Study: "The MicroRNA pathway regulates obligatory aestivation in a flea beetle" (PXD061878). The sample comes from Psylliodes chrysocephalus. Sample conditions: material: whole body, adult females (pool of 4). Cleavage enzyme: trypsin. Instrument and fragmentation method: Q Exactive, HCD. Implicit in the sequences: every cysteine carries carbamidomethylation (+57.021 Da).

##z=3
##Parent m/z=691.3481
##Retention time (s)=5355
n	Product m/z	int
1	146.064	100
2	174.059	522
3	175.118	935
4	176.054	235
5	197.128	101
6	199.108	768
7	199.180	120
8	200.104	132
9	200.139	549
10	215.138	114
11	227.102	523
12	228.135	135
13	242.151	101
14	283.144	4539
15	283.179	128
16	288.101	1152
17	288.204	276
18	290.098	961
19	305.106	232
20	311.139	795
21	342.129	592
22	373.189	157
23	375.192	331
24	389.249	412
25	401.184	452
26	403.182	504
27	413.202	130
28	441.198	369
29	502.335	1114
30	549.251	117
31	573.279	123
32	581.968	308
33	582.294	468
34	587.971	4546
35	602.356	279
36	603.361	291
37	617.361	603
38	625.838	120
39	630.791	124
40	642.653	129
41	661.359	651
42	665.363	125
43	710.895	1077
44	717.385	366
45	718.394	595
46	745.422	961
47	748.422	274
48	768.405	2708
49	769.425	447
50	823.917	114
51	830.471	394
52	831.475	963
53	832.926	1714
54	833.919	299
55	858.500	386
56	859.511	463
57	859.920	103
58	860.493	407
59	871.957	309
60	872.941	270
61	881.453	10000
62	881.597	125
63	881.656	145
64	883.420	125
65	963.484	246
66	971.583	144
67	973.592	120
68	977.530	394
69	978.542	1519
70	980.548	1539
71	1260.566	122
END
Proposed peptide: FYPEDVAQELIQDITLR with a sodium ion in place of a proton (+21.982 Da) (unlocalised), 0.90
Species: Psylliodes chrysocephalus; Observed mass: 2071.022 Da
Peaks accounted for: 175.12 [y1], 197.13 [IT-H2O internal], 199.11 [PE-CO internal], 200.10 [AQ internal], 215.14 [IT internal], 227.10 [PE internal], 242.15 [IQ internal], 283.14 [a2], 288.20 [y2], 311.14 [b2], 342.13 [PED internal], 389.25 [y3], 441.20 [PEDV internal], 502.34 [y4], 587.97 [y15+++], 617.36 [y5], 625.84 [y10++], 661.36 [y11++], 710.90 [y12++], 745.42 [y6], 768.41 [y13++], 823.92 [y14-H2O++], 832.93 [y14++], 858.50 [y7], 872.94 [y15-NH3++], 881.45 [y15++], 971.58 [y8]